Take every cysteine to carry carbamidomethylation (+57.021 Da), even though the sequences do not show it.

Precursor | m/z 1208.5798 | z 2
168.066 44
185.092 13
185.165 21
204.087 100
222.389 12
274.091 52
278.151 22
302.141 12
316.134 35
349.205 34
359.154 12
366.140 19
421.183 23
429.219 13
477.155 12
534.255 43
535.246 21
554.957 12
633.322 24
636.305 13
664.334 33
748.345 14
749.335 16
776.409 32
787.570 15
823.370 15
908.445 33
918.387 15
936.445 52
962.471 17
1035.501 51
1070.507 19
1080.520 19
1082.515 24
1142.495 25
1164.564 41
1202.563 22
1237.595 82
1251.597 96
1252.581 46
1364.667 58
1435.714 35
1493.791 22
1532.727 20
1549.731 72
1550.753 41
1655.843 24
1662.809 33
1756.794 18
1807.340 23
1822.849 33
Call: MTTLFCINALSEVCGQEITTK
Assignment confidence: 0.99
Share of listed intensity explained: 43%
Cleavages seen: 11 of 20
Protein: Protein phosphatase 2, regulatory subunit A, beta a (ppp2r1ba, A5PMV7)
Observed mass: 2415.145 Da
Order not shown by the fragments: M1-F5, G15-I18, T19-K21
Explained peaks:
mz,ion
349.205,y3
776.409,y7
936.445,y8
1035.501,y9
1164.564,y10
1251.597,y11
1364.667,y12
1435.714,y13
1549.731,y14
1662.809,y15
1822.849,y16
1252.581,b11
1532.727,y14-NH3
316.134,b3-H2O
429.219,b4-H2O
421.183,int(LFC)

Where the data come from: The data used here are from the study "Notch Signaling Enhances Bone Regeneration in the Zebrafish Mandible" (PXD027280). Organism(s): Danio rerio. Sample conditions: material: regenerating mandible tissue. Enzymatic digestion was performed using trypsin. Instrument used: Q Exactive HF. The peak lists were processed by MaxQuant, which moves fragments of known charge to their 1+ m/z.